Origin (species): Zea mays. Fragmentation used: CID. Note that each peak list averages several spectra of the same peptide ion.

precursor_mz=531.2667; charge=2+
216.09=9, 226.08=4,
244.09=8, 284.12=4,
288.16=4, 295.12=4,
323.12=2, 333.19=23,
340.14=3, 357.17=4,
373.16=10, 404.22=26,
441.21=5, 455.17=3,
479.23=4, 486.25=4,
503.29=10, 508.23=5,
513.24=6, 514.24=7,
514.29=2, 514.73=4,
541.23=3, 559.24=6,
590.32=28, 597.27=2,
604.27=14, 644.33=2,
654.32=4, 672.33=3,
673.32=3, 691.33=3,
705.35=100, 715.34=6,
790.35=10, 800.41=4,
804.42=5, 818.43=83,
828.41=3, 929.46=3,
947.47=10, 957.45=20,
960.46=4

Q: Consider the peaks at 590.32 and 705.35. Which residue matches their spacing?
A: The distance between the peaks is 115.03, which fits the residue mass of aspartate (D), 115.03.

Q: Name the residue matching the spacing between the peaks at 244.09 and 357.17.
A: Gap: 113.08 | Match: leucine or isoleucine (L/I) | Residue mass: 113.08

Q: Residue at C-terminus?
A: Residue: lysine (K).

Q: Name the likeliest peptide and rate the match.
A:
- NEIDSVAWK [99%]

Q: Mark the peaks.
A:
y2 333.19
y3 404.22
y4 503.29
y5 590.32
y6 705.35
y7 818.43
y8 947.47
b2 244.09
b3 357.17
y7-H2O 800.41
y8-H2O 929.46
b2-H2O 226.08
b3-NH3 340.14
b4-NH3 455.17
a2 216.09
int DSVA 373.16